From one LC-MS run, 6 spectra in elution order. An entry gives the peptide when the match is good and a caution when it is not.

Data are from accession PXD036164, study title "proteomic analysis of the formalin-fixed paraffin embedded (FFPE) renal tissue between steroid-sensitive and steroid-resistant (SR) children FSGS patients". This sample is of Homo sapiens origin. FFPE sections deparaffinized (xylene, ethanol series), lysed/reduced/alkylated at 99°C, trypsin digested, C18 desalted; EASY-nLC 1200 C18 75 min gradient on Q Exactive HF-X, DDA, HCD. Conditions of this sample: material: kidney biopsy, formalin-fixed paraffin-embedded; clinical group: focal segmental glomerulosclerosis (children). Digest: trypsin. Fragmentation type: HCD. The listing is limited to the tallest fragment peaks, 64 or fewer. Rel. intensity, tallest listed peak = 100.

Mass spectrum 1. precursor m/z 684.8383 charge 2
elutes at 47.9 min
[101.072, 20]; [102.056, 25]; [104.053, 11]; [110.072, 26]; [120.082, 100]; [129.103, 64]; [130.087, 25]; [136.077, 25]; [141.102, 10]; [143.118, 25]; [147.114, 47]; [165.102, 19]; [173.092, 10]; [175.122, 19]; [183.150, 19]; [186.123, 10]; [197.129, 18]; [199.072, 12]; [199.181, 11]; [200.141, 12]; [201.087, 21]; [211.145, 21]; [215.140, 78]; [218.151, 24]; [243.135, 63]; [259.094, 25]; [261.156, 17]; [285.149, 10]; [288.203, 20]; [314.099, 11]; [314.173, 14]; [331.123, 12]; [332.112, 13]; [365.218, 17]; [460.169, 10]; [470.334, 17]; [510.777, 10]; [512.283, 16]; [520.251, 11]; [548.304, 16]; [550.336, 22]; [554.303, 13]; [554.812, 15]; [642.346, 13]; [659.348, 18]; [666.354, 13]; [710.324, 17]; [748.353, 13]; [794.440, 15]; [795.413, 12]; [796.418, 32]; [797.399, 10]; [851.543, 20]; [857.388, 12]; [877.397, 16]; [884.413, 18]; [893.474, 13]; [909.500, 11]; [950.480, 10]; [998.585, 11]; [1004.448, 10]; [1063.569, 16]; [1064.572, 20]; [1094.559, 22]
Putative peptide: [Formyl]-TSDQIHFFFAK
Certainty: fairly high
Competing matches: none in contention
Formula: C65H89N15O18 | Calculated monoisotopic mass: 1367.6510 Da
Peak annotations:
[101.072, 20] = imm Q; [102.056, 25] = a1; [104.053, 11] = ?; [110.072, 26] = imm H; [120.082, 100] = imm F; [129.103, 64] = y1-H2O; [130.087, 25] = y1-NH3; [136.077, 25] = ?; [141.102, 10] = ?; [143.118, 25] = ?; [147.114, 47] = y1; [165.102, 19] = ?; [173.092, 10] = ?; [175.122, 19] = ?; [183.150, 19] = ?; [186.123, 10] = ?; [197.129, 18] = ?; [199.072, 12] = b2-H2O; [199.181, 11] = ?; [200.141, 12] = y2-H2O; [201.087, 21] = ?; [211.145, 21] = ?; [215.140, 78] = ?; [218.151, 24] = y2; [243.135, 63] = ?; [259.094, 25] = ?; [261.156, 17] = ?; [285.149, 10] = ?; [288.203, 20] = ?; [314.099, 11] = b3-H2O; [314.173, 14] = ?; [331.123, 12] = ?; [332.112, 13] = b3; [365.218, 17] = y3; [460.169, 10] = b4; [470.334, 17] = ?; [510.777, 10] = y8-NH3++; [512.283, 16] = y4; [520.251, 11] = ?; [548.304, 16] = ?; [550.336, 22] = ?; [554.303, 13] = ?; [554.812, 15] = ?; [642.346, 13] = ?; [659.348, 18] = y5; [666.354, 13] = ?; [710.324, 17] = b6; [748.353, 13] = ?; [794.440, 15] = ?; [795.413, 12] = ?; [796.418, 32] = y6; [797.399, 10] = ?; [851.543, 20] = ?; [857.388, 12] = b7; [877.397, 16] = ?; [884.413, 18] = ?; [893.474, 13] = ?; [909.500, 11] = y7; [950.480, 10] = ?; [998.585, 11] = ?; [1004.448, 10] = b8; [1063.569, 16] = ?; [1064.572, 20] = ?; [1094.559, 22] = ?

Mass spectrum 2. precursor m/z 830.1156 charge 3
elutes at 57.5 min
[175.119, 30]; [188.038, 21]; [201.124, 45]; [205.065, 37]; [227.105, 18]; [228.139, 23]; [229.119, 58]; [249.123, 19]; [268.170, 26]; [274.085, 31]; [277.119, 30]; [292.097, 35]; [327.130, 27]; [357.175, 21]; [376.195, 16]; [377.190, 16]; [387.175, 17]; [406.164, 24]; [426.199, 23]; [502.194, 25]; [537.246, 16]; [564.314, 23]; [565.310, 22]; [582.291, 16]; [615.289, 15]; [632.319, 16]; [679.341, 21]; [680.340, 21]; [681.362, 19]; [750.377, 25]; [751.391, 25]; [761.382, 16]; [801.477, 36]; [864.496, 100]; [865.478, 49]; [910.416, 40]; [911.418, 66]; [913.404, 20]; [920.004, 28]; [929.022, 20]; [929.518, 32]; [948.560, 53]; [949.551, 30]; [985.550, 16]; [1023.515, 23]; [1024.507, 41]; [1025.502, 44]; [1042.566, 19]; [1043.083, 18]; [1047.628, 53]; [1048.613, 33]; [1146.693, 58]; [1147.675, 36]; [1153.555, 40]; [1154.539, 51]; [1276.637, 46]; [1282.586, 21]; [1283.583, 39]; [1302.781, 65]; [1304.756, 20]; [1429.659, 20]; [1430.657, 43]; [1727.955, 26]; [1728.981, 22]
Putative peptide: GM[Oxidation]SLNLEPDNVGVVVFGNDK[Methyl]LIK
Certainty: low
Competing matches: GM[Oxidation]SLNLEPDNVGVVVFGND[Methyl]KLIK - very low; GM[Oxidation]SLNLEPDNVGVVVFGNDKLIK[Methyl] - very low
The doubt is over which residue is modified.
From protein: ATP synthase F(1) complex subunit alpha, mitochondrial (ATP5F1A, P25705) | Residues: 104-126
Peak annotations under the best match:
[175.119, 30] = ?; [188.038, 21] = ?; [201.124, 45] = ?; [205.065, 37] = b2; [227.105, 18] = ?; [228.139, 23] = ?; [229.119, 58] = ?; [249.123, 19] = ?; [268.170, 26] = ?; [274.085, 31] = b3-H2O; [277.119, 30] = ?; [292.097, 35] = b3; [327.130, 27] = int PDN; [357.175, 21] = ?; [376.195, 16] = ?; [377.190, 16] = ?; [387.175, 17] = b4-H2O; [406.164, 24] = ?; [426.199, 23] = int PDNV; [502.194, 25] = b5-NH3; [537.246, 16] = ?; [564.314, 23] = ?; [565.310, 22] = ?; [582.291, 16] = int PDNVGV; [615.289, 15] = b6-NH3; [632.319, 16] = b6; [679.341, 21] = ?; [680.340, 21] = ?; [681.362, 19] = ?; [750.377, 25] = ?; [751.391, 25] = ?; [761.382, 16] = ?; [801.477, 36] = y7; [864.496, 100] = y16++; [865.478, 49] = ?; [910.416, 40] = ?; [911.418, 66] = ?; [913.404, 20] = ?; [920.004, 28] = y17-H2O++; [929.022, 20] = y17++; [929.518, 32] = y17++ isotope; [948.560, 53] = y8; [949.551, 30] = ?; [985.550, 16] = y18++; [1023.515, 23] = ?; [1024.507, 41] = ?; [1025.502, 44] = ?; [1042.566, 19] = y19++; [1043.083, 18] = ?; [1047.628, 53] = y9; [1048.613, 33] = ?; [1146.693, 58] = y10; [1147.675, 36] = ?; [1153.555, 40] = ?; [1154.539, 51] = ?; [1276.637, 46] = ?; [1282.586, 21] = ?; [1283.583, 39] = ?; [1302.781, 65] = y12; [1304.756, 20] = ?; [1429.659, 20] = ?; [1430.657, 43] = ?; [1727.955, 26] = y16; [1728.981, 22] = ?

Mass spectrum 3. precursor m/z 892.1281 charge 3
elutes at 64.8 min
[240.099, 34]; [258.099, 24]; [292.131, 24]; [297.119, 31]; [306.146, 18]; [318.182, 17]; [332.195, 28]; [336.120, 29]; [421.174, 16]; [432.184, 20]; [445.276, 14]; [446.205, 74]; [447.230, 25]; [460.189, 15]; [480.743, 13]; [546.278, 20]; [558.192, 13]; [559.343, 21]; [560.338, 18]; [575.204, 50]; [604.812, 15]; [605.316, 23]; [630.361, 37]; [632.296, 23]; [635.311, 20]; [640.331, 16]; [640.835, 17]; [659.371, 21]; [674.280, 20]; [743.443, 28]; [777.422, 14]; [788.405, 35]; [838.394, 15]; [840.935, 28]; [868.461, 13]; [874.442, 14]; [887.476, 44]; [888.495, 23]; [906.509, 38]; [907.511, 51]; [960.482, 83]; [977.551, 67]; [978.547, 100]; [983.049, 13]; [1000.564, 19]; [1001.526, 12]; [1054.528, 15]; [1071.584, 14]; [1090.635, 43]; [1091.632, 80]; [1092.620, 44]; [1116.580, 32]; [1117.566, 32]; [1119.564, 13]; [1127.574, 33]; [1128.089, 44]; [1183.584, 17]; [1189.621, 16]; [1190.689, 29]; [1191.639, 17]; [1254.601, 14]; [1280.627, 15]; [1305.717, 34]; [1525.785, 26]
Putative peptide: SGFEPASLK[Methyl]EEVGEEAIVELVENGK
Certainty: very low
Competing matches: SGFEPASLKE[Methyl]EVGEEAIVELVENGK - very low; SGFEPASLKEE[Methyl]VGEEAIVELVENGK - very low; SGFEPASLKEEVGE[Methyl]EAIVELVENGK - very low
The doubt is over which residue is modified.
Peak annotations under the best match:
[240.099, 34] = ?; [258.099, 24] = ?; [292.131, 24] = b3; [297.119, 31] = ?; [306.146, 18] = ?; [318.182, 17] = y3; [332.195, 28] = ?; [336.120, 29] = ?; [421.174, 16] = b4; [432.184, 20] = ?; [445.276, 14] = ?; [446.205, 74] = ?; [447.230, 25] = ?; [460.189, 15] = ?; [480.743, 13] = ?; [546.278, 20] = y5; [558.192, 13] = ?; [559.343, 21] = ?; [560.338, 18] = ?; [575.204, 50] = ?; [604.812, 15] = ?; [605.316, 23] = ?; [630.361, 37] = ?; [632.296, 23] = ?; [635.311, 20] = ?; [640.331, 16] = ?; [640.835, 17] = ?; [659.371, 21] = y6; [674.280, 20] = ?; [743.443, 28] = ?; [777.422, 14] = ?; [788.405, 35] = y7; [838.394, 15] = ?; [840.935, 28] = ?; [868.461, 13] = ?; [874.442, 14] = ?; [887.476, 44] = y8; [888.495, 23] = ?; [906.509, 38] = ?; [907.511, 51] = ?; [960.482, 83] = ?; [977.551, 67] = ?; [978.547, 100] = ?; [983.049, 13] = ?; [1000.564, 19] = y9; [1001.526, 12] = ?; [1054.528, 15] = ?; [1071.584, 14] = y10; [1090.635, 43] = ?; [1091.632, 80] = ?; [1092.620, 44] = ?; [1116.580, 32] = ?; [1117.566, 32] = ?; [1119.564, 13] = ?; [1127.574, 33] = y21++; [1128.089, 44] = ?; [1183.584, 17] = y22-NH3++; [1189.621, 16] = ?; [1190.689, 29] = ?; [1191.639, 17] = ?; [1254.601, 14] = ?; [1280.627, 15] = ?; [1305.717, 34] = ?; [1525.785, 26] = ?

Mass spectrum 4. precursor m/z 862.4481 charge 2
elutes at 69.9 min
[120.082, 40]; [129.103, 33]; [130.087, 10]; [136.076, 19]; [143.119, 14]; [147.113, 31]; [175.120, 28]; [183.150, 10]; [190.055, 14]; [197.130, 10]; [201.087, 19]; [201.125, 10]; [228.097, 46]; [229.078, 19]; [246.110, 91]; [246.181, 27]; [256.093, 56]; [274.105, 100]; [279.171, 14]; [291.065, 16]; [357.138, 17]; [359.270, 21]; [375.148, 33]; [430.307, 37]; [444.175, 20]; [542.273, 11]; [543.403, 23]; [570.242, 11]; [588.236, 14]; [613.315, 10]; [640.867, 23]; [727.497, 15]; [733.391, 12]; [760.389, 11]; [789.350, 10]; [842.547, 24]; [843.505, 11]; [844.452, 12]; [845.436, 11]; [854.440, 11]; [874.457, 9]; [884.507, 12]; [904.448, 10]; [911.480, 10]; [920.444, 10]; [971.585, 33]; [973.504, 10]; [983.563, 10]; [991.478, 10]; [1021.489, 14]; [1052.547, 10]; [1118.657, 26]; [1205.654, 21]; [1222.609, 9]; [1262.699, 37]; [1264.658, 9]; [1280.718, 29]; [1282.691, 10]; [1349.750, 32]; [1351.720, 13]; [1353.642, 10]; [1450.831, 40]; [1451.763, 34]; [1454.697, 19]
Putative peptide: [Carbamidomethyl]-SETSGSFEDALLAIVK
Certainty: medium
Competing matches: none in contention
Peak annotations:
[120.082, 40] = imm F; [129.103, 33] = y1-H2O; [130.087, 10] = y1-NH3; [136.076, 19] = ?; [143.119, 14] = ?; [147.113, 31] = y1; [175.120, 28] = ?; [183.150, 10] = ?; [190.055, 14] = ?; [197.130, 10] = ?; [201.087, 19] = ?; [201.125, 10] = ?; [228.097, 46] = ?; [229.078, 19] = ?; [246.110, 91] = a2; [246.181, 27] = y2; [256.093, 56] = b2-H2O; [274.105, 100] = b2; [279.171, 14] = ?; [291.065, 16] = ?; [357.138, 17] = b3-H2O; [359.270, 21] = y3; [375.148, 33] = b3; [430.307, 37] = y4; [444.175, 20] = b4-H2O; [542.273, 11] = ?; [543.403, 23] = ?; [570.242, 11] = ?; [588.236, 14] = b6-H2O; [613.315, 10] = ?; [640.867, 23] = ?; [727.497, 15] = y7; [733.391, 12] = ?; [760.389, 11] = ?; [789.350, 10] = ?; [842.547, 24] = y8; [843.505, 11] = ?; [844.452, 12] = ?; [845.436, 11] = ?; [854.440, 11] = ?; [874.457, 9] = ?; [884.507, 12] = ?; [904.448, 10] = ?; [911.480, 10] = ?; [920.444, 10] = ?; [971.585, 33] = y9; [973.504, 10] = ?; [983.563, 10] = ?; [991.478, 10] = ?; [1021.489, 14] = ?; [1052.547, 10] = ?; [1118.657, 26] = y10; [1205.654, 21] = y11; [1222.609, 9] = ?; [1262.699, 37] = y12; [1264.658, 9] = ?; [1280.718, 29] = ?; [1282.691, 10] = ?; [1349.750, 32] = y13; [1351.720, 13] = ?; [1353.642, 10] = ?; [1450.831, 40] = ?; [1451.763, 34] = ?; [1454.697, 19] = ?

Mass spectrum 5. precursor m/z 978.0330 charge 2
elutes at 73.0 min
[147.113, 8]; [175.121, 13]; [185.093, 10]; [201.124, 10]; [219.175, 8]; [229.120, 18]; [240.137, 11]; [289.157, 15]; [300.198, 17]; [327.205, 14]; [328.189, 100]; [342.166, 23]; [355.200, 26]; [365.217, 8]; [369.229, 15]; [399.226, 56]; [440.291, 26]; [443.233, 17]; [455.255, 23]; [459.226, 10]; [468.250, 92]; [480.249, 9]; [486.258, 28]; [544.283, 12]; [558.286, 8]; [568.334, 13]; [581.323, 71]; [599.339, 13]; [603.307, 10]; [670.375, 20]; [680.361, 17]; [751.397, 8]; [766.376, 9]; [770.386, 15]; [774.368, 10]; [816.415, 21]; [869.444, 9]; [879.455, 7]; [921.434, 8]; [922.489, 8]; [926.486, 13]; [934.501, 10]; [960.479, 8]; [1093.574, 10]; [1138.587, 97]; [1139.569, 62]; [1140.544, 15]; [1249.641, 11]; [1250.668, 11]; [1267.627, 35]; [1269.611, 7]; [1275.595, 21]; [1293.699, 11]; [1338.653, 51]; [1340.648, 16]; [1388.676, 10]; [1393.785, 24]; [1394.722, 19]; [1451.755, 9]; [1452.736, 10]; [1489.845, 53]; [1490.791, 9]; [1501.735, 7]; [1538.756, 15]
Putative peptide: [Formyl]-FLATTPNSLLVSWQPPR
Certainty: low
Competing matches: none in contention
Peak annotations:
[147.113, 8] = ?; [175.121, 13] = y1; [185.093, 10] = ?; [201.124, 10] = ?; [219.175, 8] = ?; [229.120, 18] = ?; [240.137, 11] = ?; [289.157, 15] = b2; [300.198, 17] = ?; [327.205, 14] = ?; [328.189, 100] = ?; [342.166, 23] = ?; [355.200, 26] = ?; [365.217, 8] = ?; [369.229, 15] = y3; [399.226, 56] = ?; [440.291, 26] = ?; [443.233, 17] = b4-H2O; [455.255, 23] = ?; [459.226, 10] = ?; [468.250, 92] = ?; [480.249, 9] = ?; [486.258, 28] = ?; [544.283, 12] = b5-H2O; [558.286, 8] = ?; [568.334, 13] = ?; [581.323, 71] = ?; [599.339, 13] = ?; [603.307, 10] = ?; [670.375, 20] = ?; [680.361, 17] = ?; [751.397, 8] = ?; [766.376, 9] = ?; [770.386, 15] = ?; [774.368, 10] = ?; [816.415, 21] = ?; [869.444, 9] = ?; [879.455, 7] = ?; [921.434, 8] = ?; [922.489, 8] = ?; [926.486, 13] = ?; [934.501, 10] = ?; [960.479, 8] = ?; [1093.574, 10] = ?; [1138.587, 97] = ?; [1139.569, 62] = ?; [1140.544, 15] = ?; [1249.641, 11] = ?; [1250.668, 11] = ?; [1267.627, 35] = ?; [1269.611, 7] = ?; [1275.595, 21] = ?; [1293.699, 11] = ?; [1338.653, 51] = ?; [1340.648, 16] = ?; [1388.676, 10] = ?; [1393.785, 24] = y12; [1394.722, 19] = ?; [1451.755, 9] = ?; [1452.736, 10] = ?; [1489.845, 53] = ?; [1490.791, 9] = ?; [1501.735, 7] = ?; [1538.756, 15] = ?

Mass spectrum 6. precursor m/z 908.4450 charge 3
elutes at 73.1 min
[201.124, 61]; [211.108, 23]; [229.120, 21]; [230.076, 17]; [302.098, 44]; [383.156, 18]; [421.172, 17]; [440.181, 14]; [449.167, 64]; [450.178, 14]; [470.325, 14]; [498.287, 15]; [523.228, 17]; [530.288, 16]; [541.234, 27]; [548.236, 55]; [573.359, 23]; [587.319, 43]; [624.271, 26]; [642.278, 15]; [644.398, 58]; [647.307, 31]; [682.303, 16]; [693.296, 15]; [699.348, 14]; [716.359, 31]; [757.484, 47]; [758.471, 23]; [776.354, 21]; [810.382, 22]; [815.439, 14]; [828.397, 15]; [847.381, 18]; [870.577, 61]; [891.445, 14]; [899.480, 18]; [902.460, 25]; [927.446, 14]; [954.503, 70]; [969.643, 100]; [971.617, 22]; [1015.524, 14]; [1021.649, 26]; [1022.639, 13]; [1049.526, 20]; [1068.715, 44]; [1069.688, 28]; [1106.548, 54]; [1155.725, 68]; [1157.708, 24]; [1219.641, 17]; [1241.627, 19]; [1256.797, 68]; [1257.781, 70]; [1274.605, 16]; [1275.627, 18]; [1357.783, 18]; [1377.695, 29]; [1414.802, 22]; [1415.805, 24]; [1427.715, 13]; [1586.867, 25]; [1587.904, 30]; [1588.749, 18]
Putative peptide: [Formyl]-SADFVVEAIGDDVGTLGFSVEGPSQAK
Certainty: fairly high
Competing matches: none in contention
Formula: C119H183N29O44 | Calculated monoisotopic mass: 2722.2974 Da | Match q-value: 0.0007 | From protein: Filamin-A (FLNA, P21333) | Residues: 594-620
Peak annotations:
[201.124, 61] = y2-NH3; [211.108, 23] = ?; [229.120, 21] = ?; [230.076, 17] = ?; [302.098, 44] = b3; [383.156, 18] = ?; [421.172, 17] = a4; [440.181, 14] = ?; [449.167, 64] = b4; [450.178, 14] = ?; [470.325, 14] = ?; [498.287, 15] = ?; [523.228, 17] = ?; [530.288, 16] = y5; [541.234, 27] = ?; [548.236, 55] = b5; [573.359, 23] = ?; [587.319, 43] = y6; [624.271, 26] = ?; [642.278, 15] = ?; [644.398, 58] = ?; [647.307, 31] = b6; [682.303, 16] = ?; [693.296, 15] = ?; [699.348, 14] = ?; [716.359, 31] = y7; [757.484, 47] = ?; [758.471, 23] = ?; [776.354, 21] = b7; [810.382, 22] = ?; [815.439, 14] = y8; [828.397, 15] = ?; [847.381, 18] = b8; [870.577, 61] = ?; [891.445, 14] = ?; [899.480, 18] = ?; [902.460, 25] = y9; [927.446, 14] = ?; [954.503, 70] = ?; [969.643, 100] = ?; [971.617, 22] = ?; [1015.524, 14] = ?; [1021.649, 26] = ?; [1022.639, 13] = ?; [1049.526, 20] = y10; [1068.715, 44] = ?; [1069.688, 28] = ?; [1106.548, 54] = y11; [1155.725, 68] = ?; [1157.708, 24] = ?; [1219.641, 17] = y12; [1241.627, 19] = ?; [1256.797, 68] = ?; [1257.781, 70] = ?; [1274.605, 16] = ?; [1275.627, 18] = ?; [1357.783, 18] = ?; [1377.695, 29] = y14; [1414.802, 22] = ?; [1415.805, 24] = ?; [1427.715, 13] = ?; [1586.867, 25] = ?; [1587.904, 30] = ?; [1588.749, 18] = ?